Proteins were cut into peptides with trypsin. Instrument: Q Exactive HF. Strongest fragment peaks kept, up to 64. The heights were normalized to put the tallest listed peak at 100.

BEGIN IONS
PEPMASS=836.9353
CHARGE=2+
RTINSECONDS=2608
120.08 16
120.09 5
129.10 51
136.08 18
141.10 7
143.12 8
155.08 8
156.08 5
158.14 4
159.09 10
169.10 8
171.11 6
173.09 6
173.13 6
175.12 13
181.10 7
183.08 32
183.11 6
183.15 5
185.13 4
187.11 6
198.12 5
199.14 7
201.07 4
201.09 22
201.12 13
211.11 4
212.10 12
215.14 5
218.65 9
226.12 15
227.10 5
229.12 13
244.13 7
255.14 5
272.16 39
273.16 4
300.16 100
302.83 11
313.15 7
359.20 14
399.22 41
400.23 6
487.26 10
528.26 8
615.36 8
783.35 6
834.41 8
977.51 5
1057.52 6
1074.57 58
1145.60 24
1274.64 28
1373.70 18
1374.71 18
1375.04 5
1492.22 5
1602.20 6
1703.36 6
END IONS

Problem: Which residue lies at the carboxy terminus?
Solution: Arginine, i.e. R.

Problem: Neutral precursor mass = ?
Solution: By the relation M = (m/z − 1.00728) × 2, M is 1671.856 Da.

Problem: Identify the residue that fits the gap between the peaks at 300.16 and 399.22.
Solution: The gap comes to 99.06. The residue that fits is valine (V), residue mass 99.07.

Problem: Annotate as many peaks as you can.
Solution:
m/z 120.08: imm. F
m/z 141.10: internal AP-CO
m/z 143.12: internal AV-CO
m/z 169.10: internal AP
m/z 171.11: internal AV
m/z 173.09: a2+
m/z 175.12: y1+
m/z 183.08: b2-H2O+
m/z 198.12: internal QP-CO
m/z 199.14: internal VV
m/z 201.09: b2+
m/z 201.12: internal VE-CO
m/z 211.11: internal VE-H2O
m/z 226.12: internal QP
m/z 229.12: internal VE
m/z 272.16: a3+
m/z 300.16: b3+
m/z 313.15: internal PSQ
m/z 359.20: y3+
m/z 399.22: b4+
m/z 487.26: y4+
m/z 528.26: b5+
m/z 615.36: y5+
m/z 977.51: y8+
m/z 1074.57: y9+
m/z 1145.60: y10+
m/z 1274.64: y11+
m/z 1373.70: y12+
m/z 1374.71: y12+ isotope

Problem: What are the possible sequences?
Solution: (ac)-SAVVEAPSQFKQPSR (prob. 0.99)